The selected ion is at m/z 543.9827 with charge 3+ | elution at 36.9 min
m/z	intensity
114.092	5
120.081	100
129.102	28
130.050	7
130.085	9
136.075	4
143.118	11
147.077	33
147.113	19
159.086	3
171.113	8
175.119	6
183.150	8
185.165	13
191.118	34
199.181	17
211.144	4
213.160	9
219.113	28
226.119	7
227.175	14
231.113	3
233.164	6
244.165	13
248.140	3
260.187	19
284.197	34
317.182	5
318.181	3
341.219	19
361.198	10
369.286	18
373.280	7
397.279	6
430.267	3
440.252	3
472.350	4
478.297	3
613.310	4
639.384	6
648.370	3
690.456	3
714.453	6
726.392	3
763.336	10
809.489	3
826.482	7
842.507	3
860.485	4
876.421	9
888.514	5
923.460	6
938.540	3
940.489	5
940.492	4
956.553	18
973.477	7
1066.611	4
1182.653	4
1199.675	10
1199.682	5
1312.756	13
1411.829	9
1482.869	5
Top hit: FAVLDKNQNQVLIK
Assignment confidence: 0.99
Modifications: none | Monoisotopic mass: 1628.9250 Da | Error: +0.8 ppm | Cleavages seen: 10 of 13 | Order not shown by the fragments: D5-K6, N9-Q10
Labelled peaks: 120.081 (imm(F)), 191.118 (a2+), 284.197 (internal AVL), 219.113 (b2+), 129.102 (y1-H2O+), 147.113 (y1+), 341.219 (internal QVL), 956.553 (y8+), 199.181 (internal LI-CO), 227.175 (internal LI), 185.165 (internal VL-CO), 1312.756 (y11+), 143.118 (internal AV-CO), 1199.675 (y10+), 213.160 (internal VL), 130.085 (y1-NH3+), 1411.829 (y12+), 171.113 (internal AV), 373.280 (y3+), 714.453 (y6+), 1482.869 (y13+), 1182.653 (y10-NH3+), 472.350 (y4+), 842.507 (y7+), 648.370 (y11-NH3++), 318.181 (b3+)

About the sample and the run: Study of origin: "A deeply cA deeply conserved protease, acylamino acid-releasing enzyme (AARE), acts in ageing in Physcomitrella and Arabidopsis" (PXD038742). Sample conditions: organism: Physcomitrella patens. The enzyme used for digestion was trypsin. Instrument | Q Exactive.